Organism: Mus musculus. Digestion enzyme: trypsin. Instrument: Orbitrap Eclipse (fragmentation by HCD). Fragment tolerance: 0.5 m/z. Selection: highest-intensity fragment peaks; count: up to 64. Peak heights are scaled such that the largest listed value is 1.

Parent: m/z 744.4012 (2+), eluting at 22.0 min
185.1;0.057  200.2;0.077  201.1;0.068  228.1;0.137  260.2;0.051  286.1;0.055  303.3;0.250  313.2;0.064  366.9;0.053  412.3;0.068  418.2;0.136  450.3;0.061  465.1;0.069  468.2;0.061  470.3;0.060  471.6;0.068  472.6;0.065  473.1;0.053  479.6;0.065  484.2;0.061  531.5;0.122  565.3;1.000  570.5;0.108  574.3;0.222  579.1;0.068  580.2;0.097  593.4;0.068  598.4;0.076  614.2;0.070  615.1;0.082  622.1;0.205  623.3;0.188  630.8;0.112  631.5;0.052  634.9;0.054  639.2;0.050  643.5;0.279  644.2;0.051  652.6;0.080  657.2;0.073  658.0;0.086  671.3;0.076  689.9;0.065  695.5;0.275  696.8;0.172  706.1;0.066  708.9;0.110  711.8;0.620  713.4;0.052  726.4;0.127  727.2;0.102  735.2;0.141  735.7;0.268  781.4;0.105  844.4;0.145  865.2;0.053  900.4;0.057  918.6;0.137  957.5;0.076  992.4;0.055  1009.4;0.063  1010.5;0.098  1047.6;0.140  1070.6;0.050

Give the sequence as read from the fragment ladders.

From precursor m/z 744.4012 and charge 2+, the neutral mass comes to 1486.788 Da.

We read the y series from the C-terminus, starting from water plus a proton (19.018):
y(n) 303.3: +284.3 = a gap consistent with F + H, or H + M(+15.99), or K/Q + R
y(n) 418.2: +114.9 = D
y(n) 531.5: +113.3 = L/I
y(n) 781.4: +249.9 = a gap consistent with H + L/I, or S + Y
y(n) 918.6: +137.2 = H
y(n) 1047.6: +129.0 = E
Gap between the last y ion and the whole peptide (MH+): 440.2 = an unresolved gap

Beginning at a proton (1.007), read the b ions from the N-terminus:
b2 185.1: +184.1 = a gap consistent with A + L/I, or P + S
b3 313.2: +128.1 = K/Q
b5 570.5: +257.3 = a gap consistent with A + W, or C(+57.02) + P, or E + K/Q, or R + T
b7 844.4: +273.9 = a gap consistent with C(+57.02) + N, or H + H
b8 957.5: +113.1 = L/I
b9 1070.6: +113.1 = L/I

Joining the ladders at b 313.2 and y 1047.6: 128.0 = K/Q
Joining the ladders at b 844.4 and y 781.4: 137.0 = H

These steps get as far as {184.1}(K/Q)(K/Q)EHHLLD{284.3}, leaving the gaps open. L is written for L/I.

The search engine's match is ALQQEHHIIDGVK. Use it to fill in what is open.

Gap 184.1 -> AL (184.121)
Gap 284.3 -> GVK (284.185)
Total: 1486.789 Da calculated, 1486.788 Da from the precursor.

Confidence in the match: 0.99
Annotated peaks: b2 = 185.1, y2-H2O = 228.1, y3 = 303.3, b3 = 313.2, y4 = 418.2, y5 = 531.5, b5 = 570.5, b11++ = 622.1, y11-H2O++ = 643.5, y11++ = 652.6, y12++ = 708.9, parent-H2O++ = 735.7, y7 = 781.4, b7 = 844.4, y8 = 918.6, b8 = 957.5, y9 = 1047.6, b9 = 1070.6